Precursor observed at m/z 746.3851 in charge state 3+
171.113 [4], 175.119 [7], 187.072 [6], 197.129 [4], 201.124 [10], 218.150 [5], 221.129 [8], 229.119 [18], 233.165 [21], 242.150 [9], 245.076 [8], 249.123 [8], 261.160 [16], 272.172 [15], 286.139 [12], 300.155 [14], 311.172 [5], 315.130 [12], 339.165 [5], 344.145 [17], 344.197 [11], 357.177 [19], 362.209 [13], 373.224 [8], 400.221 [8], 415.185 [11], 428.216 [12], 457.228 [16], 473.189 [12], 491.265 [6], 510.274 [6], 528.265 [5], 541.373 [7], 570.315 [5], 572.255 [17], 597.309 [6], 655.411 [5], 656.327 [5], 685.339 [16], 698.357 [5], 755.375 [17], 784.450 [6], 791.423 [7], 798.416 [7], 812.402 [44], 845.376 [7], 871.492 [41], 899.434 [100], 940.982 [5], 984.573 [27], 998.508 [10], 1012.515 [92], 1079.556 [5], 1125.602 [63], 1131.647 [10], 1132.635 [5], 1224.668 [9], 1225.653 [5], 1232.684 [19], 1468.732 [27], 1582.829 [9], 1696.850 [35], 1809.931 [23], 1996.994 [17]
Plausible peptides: {"AGLDALDIDEVILSGGTSHTPR": "very high, 99%"}
Mods: none
Calculated mass: 2236.1335 Da
Matched intensity: 67%
Cleavages seen: 18 of 21
Source protein: Ribosome-associated complex subunit SSZ1 (SMACR_01370, A0A8S8ZW18)
Precursor neutral mass: 2236.133 Da
Order taken from the database: A1-L3, D9-E10
Assignments: 171.113 GL internal; 175.119 y(1); 187.072 DA internal; 201.124 LS internal; 229.119 LD internal; 242.150 b(3); 245.076 DE internal; 272.172 y(2); 286.139 GLD internal; 300.155 LDA internal; 339.165 b(4)-H2O; 344.145 DID internal; 357.177 b(4); 373.224 y(3); 400.221 a(5); 415.185 DALD internal; 428.216 b(5); 457.228 LDID internal; 473.189 DIDE internal; 510.274 y(4); 597.309 y(5); 656.327 b(7); 698.357 y(6); 755.375 y(7); 791.423 y(15)(2+); 812.402 y(8); 899.434 y(9); 940.982 y(18)(2+); 998.508 y(19)(2+); 1012.515 y(10); 1125.602 y(11); 1224.668 y(12); 1468.732 y(14); 1696.850 y(16); 1809.931 y(17)

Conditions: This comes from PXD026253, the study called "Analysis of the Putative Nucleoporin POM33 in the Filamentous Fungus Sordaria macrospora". Sample source (organism): Sordaria macrospora. Sample conditions: material: mycelium; medium: biomalt maize medium (BMM), liquid; time: 3 days growth; extract: anti-TagRFP-T pulldown, in-gel tryptic digest. The proteins underwent trypsin digestion. The spectra were recorded on Q Exactive HF. Multiply charged fragments may be listed at their singly charged m/z, since the data were charge-deconvoluted.